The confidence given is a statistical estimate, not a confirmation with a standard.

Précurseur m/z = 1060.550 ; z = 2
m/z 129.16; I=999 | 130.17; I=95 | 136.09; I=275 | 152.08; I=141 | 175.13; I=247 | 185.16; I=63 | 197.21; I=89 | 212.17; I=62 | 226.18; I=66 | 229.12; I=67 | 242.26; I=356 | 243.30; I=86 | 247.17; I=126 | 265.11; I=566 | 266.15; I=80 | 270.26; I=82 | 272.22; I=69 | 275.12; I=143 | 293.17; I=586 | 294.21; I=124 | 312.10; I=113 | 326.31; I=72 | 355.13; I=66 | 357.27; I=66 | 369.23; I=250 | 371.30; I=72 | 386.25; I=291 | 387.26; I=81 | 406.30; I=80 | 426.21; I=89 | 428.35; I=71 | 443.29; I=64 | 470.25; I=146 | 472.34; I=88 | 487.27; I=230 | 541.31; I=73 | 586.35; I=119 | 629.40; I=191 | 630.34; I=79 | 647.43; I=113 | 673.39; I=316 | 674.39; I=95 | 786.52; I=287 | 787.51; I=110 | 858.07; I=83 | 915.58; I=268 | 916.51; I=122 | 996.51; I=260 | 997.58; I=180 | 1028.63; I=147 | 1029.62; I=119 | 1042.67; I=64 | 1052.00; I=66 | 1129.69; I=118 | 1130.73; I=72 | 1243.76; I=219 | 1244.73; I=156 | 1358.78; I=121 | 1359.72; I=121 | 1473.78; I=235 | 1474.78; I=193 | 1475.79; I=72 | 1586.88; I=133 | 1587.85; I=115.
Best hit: EYLKLDDNTIEISVTPNR, high
Intensity explained: 62%; Cleavages seen: 15 of 17; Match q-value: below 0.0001; Source protein: Phenylalanine--tRNA ligase beta subunit (pheT, Q8XE32); Residues: 149-166; Species: Escherichia coli
Assignments: {"136.09": "immonium Y", "175.13": "y1", "265.11": "a2", "272.22": "y2-NH3", "275.12": "b2-H2O", "293.17": "b2", "369.23": "y3-NH3", "386.25": "y3", "387.26": "y3 M+1", "406.30": "b3", "470.25": "y4-NH3", "487.27": "y4", "586.35": "y5", "629.40": "b5-H2O", "647.43": "b5", "673.39": "y6", "674.39": "y6 M+1", "786.52": "y7", "787.51": "y7 M+1", "858.07": "y15 2+", "915.58": "y8", "916.51": "y8 M+1", "1028.63": "y9", "1029.62": "y9 M+1", "1129.69": "y10", "1130.73": "y10 M+1", "1243.76": "y11", "1244.73": "y11 M+1", "1358.78": "y12", "1359.72": "y12 M+1", "1473.78": "y13", "1474.78": "y13 M+1", "1586.88": "y14", "1587.85": "y14 M+1"}

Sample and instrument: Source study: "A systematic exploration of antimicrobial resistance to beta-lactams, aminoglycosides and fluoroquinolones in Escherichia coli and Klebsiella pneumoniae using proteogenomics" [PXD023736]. Origin (species): Escherichia coli. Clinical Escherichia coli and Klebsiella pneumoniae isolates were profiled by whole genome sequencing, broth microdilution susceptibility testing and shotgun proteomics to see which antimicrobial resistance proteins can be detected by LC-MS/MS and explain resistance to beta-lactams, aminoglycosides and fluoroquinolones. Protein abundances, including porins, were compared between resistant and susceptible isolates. The sample: material: cell pellet; medium: Mueller-Hinton II broth; time: overnight culture. The proteins were cleaved with trypsin. Note that the data were acquired on Orbitrap Fusion Lumos with HCD fragmentation. Expect fragment mass errors of up to 0.5 m/z.